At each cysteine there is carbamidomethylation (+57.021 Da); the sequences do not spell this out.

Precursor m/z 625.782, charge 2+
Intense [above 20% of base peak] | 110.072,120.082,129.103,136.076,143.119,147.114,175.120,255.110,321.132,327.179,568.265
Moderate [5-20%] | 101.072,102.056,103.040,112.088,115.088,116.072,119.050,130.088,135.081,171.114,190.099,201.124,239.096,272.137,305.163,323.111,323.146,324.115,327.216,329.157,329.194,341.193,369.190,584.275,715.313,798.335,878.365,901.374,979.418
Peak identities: y1 +R = 175.120 | y4 +MMF = 584.275 | y5 +M = 715.313 | y6 +Y = 878.365 | y7 +T = 979.418 | y8 2+ +R = 568.265 | b2 +DR = 272.137 | b6 = 798.335 | y2-NH3 = 305.163 | b2-NH3 = 255.110 | R-NH3 immonium = 112.088 | F immonium = 120.082 | Y immonium = 136.076
First choice: DRTYMMMFR, 0.99
Molecular formula: C53H83N15O14S3
Theoretical neutral mass: 1249.5406 Da
Cleavages seen: 7 of 8
Species: Mus musculus
Observed mass: 1249.549 Da
Order not fixed by the main ion series: M7-F8

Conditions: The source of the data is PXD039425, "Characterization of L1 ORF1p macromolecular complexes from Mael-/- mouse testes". Sample: Mus musculus. Sample conditions: strain: C57BL/6; material: testis extract; genotype: Mael knockout; time: 3 months of age; treatment: anti-ORF1p immunoprecipitation; rnase treatment: none. Digestion enzyme: trypsin. Spectra were recorded on Q Exactive using HCD fragmentation.